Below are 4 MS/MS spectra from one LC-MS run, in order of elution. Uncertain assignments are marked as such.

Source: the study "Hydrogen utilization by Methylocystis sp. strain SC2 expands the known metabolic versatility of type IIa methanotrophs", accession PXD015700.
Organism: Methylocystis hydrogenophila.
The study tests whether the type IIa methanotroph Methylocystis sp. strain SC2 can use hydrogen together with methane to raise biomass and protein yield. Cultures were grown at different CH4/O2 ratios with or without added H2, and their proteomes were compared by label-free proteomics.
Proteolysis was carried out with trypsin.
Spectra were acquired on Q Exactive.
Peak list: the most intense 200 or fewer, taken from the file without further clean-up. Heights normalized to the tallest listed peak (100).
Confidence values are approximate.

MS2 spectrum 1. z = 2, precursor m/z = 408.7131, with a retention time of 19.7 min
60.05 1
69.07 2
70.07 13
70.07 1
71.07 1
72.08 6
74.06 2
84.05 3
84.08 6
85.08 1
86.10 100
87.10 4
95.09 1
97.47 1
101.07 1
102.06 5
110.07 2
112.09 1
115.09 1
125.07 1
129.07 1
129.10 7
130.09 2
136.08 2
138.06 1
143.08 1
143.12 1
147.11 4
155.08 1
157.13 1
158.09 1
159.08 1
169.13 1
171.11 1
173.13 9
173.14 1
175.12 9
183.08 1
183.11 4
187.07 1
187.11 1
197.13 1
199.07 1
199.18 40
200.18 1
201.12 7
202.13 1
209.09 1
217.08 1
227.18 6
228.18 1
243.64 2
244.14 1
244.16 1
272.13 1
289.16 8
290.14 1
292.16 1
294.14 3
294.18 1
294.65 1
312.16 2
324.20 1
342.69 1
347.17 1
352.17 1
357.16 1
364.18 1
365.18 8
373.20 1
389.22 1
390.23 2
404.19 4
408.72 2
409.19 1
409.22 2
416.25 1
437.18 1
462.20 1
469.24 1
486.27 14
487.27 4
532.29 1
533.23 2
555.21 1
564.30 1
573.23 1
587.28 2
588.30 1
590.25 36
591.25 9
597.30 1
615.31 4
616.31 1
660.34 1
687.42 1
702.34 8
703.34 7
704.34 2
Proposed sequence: LIGEDGGR
Assignment confidence: good
Modifications: none; Calculated mass: 815.4137 Da
Marked peaks: 84.05 Imm-E-18, 86.10 Imm-L/I, 87.10 Imm-L/I M+1, 102.06 Imm-E, 112.09 Imm-R-17, 143.12 IG-28 internal, 158.09 y1-17, 159.08 GE-28 internal, 171.11 IG internal, 175.12 y1, 187.07 GE internal, 199.18 a2, 200.18 a2 M+1, 227.18 b2, 228.18 b2 M+1, 272.13 y3-17, 289.16 y3, 352.17 y7^2, 404.19 y4, 533.23 y5, 573.23 y6-17, 590.25 y6, 591.25 y6 M+1

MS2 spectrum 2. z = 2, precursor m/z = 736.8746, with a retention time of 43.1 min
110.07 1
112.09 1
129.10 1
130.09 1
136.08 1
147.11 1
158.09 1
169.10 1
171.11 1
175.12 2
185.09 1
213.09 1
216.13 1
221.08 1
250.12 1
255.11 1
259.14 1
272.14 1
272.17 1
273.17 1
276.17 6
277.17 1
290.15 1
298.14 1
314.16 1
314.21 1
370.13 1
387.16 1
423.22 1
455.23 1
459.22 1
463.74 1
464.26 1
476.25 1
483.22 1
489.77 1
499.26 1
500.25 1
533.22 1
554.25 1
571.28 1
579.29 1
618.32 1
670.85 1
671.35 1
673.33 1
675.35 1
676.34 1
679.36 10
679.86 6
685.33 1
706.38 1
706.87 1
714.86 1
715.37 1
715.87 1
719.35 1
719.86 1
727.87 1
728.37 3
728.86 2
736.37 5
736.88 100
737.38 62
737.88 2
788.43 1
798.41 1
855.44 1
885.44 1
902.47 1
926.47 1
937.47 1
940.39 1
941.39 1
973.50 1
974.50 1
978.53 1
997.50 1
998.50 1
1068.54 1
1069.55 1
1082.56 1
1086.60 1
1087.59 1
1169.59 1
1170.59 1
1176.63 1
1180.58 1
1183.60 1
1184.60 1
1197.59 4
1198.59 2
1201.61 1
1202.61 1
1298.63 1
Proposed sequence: unknown

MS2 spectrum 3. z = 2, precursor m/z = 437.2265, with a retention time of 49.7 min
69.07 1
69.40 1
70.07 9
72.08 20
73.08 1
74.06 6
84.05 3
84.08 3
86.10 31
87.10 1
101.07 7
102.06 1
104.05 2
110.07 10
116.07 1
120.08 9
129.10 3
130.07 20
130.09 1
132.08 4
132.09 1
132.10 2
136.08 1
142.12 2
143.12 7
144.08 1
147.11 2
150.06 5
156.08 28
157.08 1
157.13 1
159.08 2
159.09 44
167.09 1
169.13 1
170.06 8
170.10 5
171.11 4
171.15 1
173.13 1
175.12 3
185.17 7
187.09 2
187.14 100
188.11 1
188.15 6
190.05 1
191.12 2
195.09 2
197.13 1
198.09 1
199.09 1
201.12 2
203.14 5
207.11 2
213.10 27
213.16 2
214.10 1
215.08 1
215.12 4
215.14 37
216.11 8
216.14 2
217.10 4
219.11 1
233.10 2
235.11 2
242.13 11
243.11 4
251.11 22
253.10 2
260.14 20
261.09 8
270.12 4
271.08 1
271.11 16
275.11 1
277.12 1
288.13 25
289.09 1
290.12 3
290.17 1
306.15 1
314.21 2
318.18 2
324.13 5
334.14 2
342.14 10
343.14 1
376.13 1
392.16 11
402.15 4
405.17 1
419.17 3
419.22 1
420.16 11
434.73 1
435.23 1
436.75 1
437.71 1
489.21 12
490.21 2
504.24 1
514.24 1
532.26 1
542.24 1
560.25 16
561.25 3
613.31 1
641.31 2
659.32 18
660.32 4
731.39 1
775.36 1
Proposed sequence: unassigned

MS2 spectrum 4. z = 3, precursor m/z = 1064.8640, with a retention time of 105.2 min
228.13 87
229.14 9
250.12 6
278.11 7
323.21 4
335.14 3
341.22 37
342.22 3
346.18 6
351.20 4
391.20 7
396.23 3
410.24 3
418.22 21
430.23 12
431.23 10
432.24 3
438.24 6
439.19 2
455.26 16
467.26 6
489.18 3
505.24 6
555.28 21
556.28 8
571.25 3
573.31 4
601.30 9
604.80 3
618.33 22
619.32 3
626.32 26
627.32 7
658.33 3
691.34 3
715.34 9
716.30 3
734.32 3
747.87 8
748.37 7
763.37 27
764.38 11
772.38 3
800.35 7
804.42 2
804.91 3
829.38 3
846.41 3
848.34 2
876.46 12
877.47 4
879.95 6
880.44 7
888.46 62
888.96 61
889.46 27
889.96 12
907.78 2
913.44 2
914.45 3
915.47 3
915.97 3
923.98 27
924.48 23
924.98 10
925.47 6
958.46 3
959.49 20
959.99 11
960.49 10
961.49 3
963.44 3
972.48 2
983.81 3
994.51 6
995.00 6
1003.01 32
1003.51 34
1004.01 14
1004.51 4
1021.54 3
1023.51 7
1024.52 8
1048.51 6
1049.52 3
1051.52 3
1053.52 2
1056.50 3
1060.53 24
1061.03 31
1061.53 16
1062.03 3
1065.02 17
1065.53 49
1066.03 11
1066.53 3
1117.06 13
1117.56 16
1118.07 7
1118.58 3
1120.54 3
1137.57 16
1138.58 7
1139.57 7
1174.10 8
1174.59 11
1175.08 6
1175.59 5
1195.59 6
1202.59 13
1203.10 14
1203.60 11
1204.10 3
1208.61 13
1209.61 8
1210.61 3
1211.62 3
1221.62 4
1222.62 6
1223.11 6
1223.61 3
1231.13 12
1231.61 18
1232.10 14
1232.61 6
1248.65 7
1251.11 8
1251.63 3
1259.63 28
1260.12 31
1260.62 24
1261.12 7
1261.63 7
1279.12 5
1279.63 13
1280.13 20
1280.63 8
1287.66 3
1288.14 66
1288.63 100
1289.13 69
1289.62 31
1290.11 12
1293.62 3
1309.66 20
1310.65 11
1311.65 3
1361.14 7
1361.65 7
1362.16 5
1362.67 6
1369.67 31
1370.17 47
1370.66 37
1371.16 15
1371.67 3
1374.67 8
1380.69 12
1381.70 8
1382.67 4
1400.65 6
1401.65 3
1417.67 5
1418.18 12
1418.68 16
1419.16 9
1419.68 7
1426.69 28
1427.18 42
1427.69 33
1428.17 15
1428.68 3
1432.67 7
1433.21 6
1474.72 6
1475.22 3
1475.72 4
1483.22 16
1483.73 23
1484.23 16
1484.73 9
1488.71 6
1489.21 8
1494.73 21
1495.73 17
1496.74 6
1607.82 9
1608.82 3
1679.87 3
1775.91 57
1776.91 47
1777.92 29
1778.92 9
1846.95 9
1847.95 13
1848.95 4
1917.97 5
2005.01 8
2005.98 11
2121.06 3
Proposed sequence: no reliable match